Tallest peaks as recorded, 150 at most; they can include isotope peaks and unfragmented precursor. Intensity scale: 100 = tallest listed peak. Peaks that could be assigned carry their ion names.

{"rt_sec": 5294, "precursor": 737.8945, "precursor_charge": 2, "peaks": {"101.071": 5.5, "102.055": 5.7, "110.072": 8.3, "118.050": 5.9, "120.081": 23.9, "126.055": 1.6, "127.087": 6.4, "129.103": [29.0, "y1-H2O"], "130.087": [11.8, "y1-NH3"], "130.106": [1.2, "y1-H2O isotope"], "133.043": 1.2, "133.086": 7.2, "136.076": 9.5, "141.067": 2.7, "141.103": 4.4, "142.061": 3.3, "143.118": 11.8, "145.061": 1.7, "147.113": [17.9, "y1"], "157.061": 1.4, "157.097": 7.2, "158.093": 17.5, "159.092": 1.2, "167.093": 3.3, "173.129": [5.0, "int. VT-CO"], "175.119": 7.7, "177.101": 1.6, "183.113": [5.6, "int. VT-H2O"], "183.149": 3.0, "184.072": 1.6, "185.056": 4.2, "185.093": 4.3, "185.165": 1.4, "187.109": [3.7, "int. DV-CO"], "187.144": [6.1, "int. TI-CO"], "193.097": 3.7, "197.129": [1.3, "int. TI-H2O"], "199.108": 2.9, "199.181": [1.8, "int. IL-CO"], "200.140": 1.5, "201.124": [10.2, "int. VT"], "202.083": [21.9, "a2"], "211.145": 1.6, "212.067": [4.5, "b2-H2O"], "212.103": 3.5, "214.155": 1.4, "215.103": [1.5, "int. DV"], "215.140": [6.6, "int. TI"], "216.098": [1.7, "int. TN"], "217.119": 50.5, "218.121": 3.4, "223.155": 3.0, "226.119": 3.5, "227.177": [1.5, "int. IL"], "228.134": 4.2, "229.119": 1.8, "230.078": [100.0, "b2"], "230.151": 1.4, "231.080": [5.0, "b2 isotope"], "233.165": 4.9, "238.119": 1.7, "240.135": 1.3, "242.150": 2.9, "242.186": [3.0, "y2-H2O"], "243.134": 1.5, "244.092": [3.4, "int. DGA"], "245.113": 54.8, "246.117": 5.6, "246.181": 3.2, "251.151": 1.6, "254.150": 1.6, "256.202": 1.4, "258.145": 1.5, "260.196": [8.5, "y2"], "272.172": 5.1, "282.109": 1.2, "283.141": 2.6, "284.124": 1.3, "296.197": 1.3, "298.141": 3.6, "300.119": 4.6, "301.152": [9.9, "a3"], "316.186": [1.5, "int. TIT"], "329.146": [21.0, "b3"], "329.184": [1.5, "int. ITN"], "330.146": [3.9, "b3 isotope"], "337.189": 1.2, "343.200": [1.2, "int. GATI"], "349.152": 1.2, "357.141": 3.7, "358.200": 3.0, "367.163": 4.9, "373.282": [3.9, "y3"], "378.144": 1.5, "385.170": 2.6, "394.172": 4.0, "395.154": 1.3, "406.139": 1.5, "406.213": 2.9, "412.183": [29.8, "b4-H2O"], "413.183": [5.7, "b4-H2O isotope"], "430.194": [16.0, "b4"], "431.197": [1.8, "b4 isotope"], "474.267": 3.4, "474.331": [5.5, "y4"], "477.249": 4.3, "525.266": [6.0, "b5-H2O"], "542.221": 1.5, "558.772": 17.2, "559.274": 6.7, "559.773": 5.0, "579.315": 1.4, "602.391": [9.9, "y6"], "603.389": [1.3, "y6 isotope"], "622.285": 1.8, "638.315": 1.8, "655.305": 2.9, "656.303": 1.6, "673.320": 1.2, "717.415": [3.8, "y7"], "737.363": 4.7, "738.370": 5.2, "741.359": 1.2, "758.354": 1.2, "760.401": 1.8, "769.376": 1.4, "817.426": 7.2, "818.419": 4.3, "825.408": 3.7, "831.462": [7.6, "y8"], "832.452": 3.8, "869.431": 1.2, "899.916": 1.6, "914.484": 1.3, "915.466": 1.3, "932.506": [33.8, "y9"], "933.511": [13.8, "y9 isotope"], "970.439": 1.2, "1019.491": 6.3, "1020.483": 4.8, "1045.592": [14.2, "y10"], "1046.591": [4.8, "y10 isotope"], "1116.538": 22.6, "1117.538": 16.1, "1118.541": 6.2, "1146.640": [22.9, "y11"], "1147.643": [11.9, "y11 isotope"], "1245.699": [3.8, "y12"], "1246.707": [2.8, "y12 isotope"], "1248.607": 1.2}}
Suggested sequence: (+57.02)-GDVTITNDGATILK 70%
Measured neutral mass: 1473.774 Da

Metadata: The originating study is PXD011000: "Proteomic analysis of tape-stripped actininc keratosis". Organism(s): Homo sapiens. Tape-stripped stratum corneum; RapiGest extraction with sonication and heating, TCEP reduction, iodoacetamide alkylation, trypsin digestion, Oasis HLB desalting; label-free LC-MS/MS on Q Exactive. Experimental condition: material: skin stratum corneum (tape strip); clinical group: actinic keratosis lesion. Proteins were digested with trypsin. Instrument used: Q Exactive. Fragmentation used: HCD.